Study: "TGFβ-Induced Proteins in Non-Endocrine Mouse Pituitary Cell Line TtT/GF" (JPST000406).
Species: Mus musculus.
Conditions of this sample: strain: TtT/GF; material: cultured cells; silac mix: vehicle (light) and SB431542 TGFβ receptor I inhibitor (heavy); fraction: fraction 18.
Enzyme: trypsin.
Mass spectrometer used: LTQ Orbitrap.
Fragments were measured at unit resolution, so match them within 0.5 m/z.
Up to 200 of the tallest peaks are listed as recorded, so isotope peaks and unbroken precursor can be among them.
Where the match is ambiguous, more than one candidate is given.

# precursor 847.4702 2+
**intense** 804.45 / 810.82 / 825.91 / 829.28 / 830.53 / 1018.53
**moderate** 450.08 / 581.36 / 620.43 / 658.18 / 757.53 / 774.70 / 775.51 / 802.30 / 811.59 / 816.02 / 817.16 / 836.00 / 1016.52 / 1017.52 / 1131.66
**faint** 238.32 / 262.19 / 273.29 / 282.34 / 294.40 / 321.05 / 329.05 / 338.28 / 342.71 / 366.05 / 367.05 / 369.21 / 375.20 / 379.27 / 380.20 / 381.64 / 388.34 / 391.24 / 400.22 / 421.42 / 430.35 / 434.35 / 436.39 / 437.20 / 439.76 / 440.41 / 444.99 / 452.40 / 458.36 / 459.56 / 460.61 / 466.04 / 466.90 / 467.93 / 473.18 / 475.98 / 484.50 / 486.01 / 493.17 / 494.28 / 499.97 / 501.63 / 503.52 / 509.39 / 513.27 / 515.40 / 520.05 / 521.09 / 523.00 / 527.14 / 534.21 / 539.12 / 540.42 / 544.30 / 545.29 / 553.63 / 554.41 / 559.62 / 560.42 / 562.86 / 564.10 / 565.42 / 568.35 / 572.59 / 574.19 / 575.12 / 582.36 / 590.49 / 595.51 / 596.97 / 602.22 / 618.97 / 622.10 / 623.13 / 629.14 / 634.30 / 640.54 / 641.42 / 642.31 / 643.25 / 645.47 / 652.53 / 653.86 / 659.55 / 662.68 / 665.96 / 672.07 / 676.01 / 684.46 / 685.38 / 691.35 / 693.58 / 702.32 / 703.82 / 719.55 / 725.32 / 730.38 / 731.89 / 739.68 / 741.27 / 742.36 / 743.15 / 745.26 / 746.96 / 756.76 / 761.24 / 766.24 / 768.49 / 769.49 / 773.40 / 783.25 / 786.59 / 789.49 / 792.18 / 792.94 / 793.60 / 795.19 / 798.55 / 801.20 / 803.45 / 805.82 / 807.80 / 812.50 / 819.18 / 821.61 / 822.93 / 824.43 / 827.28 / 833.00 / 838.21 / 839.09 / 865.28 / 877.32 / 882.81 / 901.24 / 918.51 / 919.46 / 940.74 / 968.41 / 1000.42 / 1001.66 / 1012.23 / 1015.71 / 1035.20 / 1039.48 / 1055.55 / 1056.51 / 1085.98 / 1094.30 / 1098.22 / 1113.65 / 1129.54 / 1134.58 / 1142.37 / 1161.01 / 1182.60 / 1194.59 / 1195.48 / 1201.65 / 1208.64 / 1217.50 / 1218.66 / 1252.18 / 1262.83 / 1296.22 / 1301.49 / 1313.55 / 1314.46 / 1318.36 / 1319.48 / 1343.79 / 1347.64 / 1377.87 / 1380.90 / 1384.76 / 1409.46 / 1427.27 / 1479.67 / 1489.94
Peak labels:
| m/z | ion |
|---|---|
| 493.17 | y4 |
| 1018.53 | y9 |
| 1131.66 | y10 |
| 1218.66 | y11 |
| 262.19 | b2 |
| 375.20 | b3 |
| 545.29 | b5-H2O |
| 658.18 | b6-H2O |
| 494.28 | y4 isotope |
Best candidate: C[Carbamidomethyl]TLTSIPQTQALLNK[Label:13C(6)]
How sure: 0.99
Mods: carbamidomethylation on C1 and a heavy SILAC label on K15; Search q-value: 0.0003; Source protein: SEC24 homolog B, COPII coat complex component (Sec24b, Q80ZX0); Protein positions: 545-559; Species: Mus musculus; Measured neutral mass: 1692.926 Da